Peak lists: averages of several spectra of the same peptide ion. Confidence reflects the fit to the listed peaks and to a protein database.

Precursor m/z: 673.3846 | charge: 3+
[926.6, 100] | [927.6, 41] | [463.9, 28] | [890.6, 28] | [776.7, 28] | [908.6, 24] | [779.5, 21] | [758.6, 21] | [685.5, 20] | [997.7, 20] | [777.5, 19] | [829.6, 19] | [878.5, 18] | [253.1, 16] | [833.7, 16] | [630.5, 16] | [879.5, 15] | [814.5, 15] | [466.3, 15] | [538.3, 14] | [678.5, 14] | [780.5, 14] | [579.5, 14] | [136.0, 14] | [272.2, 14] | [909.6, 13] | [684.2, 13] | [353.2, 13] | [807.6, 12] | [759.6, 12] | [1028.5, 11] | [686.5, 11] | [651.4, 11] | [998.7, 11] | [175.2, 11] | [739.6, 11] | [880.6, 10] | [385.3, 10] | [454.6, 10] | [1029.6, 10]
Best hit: SQHILVETIAPAQLQTIR
Certainty: 99%
Modifications: none
Molecular formula: C89H152N26O27
Calculated mass: 2017.1320 Da
Peak annotations: 175.2 y1 | 630.5 y5 | 758.6 y6 | 829.6 y7 | 926.6 y8 | 463.9 y8 2+ | 997.7 y9 | 833.7 y15 2+ | 353.2 b3 | 466.3 b4 | 579.5 b5 | 678.5 b6 | 807.6 b7 | 908.6 b8 | 890.6 b8-H2O | 759.6 y6 isotope | 927.6 y8 isotope | 998.7 y9 isotope

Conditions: The biological source of the sample is Zea mays. How were the ions fragmented? By HCD. Expect fragment mass errors of up to 0.5 m/z.